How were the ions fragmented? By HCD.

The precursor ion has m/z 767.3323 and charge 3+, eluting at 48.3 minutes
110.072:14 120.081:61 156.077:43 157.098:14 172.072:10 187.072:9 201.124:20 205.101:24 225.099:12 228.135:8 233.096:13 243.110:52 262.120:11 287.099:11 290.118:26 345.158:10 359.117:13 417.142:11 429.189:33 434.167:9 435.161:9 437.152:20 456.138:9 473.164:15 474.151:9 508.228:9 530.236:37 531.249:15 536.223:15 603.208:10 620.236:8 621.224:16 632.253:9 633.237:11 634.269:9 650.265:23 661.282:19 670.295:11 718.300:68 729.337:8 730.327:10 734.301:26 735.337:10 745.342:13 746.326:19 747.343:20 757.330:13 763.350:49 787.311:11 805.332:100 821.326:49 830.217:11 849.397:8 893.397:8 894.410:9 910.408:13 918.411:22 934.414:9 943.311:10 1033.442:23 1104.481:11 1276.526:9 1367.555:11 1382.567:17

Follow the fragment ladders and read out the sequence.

With a charge of 3+, the precursor at m/z 767.3323 amounts to 2298.975 Da as a neutral molecule.

y ladder as read from the C-terminus, with water plus a proton (19.018) as the base:
y1 156.077: +137.059 = H
y2 243.110: +87.033 = S
y3 429.189: +186.079 = W
y4 530.236: +101.047 = T
y5 661.282: +131.046 = M
y6 718.300: +57.018 = G
y7 805.332: +87.032 = S
y8 918.411: +113.079 = L/I
y9 1033.442: +115.031 = D
y10 1104.481: +71.039 = A
y12 1276.526: +172.045 = maybe D + G; order not shown
Mass difference, last y ion to MH+: 1023.46 = a stretch that the mass alone does not identify

b-ion series, N-terminus onward, starting at 1.007 (a proton):
b2 233.096: +232.089 = maybe M + T; order not shown
b3 290.118: +57.022 = G
b4 437.152: +147.034 = M(+15.99)
b5 536.223: +99.071 = V
b6 650.265: +114.042 = N
b7 763.350: +113.085 = L/I
b(n) 1382.567: +619.217 = a stretch that the mass alone does not identify

Between the cleavages of b 763.350 and y 1276.526, by the precursor mass: 261.11 = maybe F + N; order not shown

Partial sequence: <232.089>GM[Oxidation]VNL<261.11><172.045>ADLSGMTWSH. Leu and Ile weigh the same, so both are written L.

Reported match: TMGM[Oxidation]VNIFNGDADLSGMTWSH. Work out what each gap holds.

Gap 232.089 -> TM (232.088)
Gap 261.11 -> FN (261.111)
Gap 172.045 -> GD (172.048)
The peptide's calculated mass is 2298.971 Da.

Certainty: 99%
Ions assigned:
y(7)	805.332
y(6)	718.300
immonium F	120.081
y(2)	243.110
b(7)	763.350
y(1)	156.077
y(4)	530.236
y(3)	429.189
b(3)	290.118
a(2)	205.101
b(6)	650.265
y(9)	1033.442
y(8)	918.411
b(4)	437.152
internal-LS	201.124
b(7)-NH3	746.326
y(5)	661.282
b(13)	1382.567
b(5)	536.223
immonium H	110.072
b(7)-H2O	745.342
b(2)	233.096
y(2)-H2O	225.099
b(6)-NH3	633.237
y(10)	1104.481
internal-NGD	287.099
a(3)	262.120
internal-NG	172.072
internal-FNGD	434.167
b(6)-H2O	632.253
internal-DA	187.072
y(12)	1276.526
a(5)	508.228
b(8)-NH3	893.397
internal-NI	228.135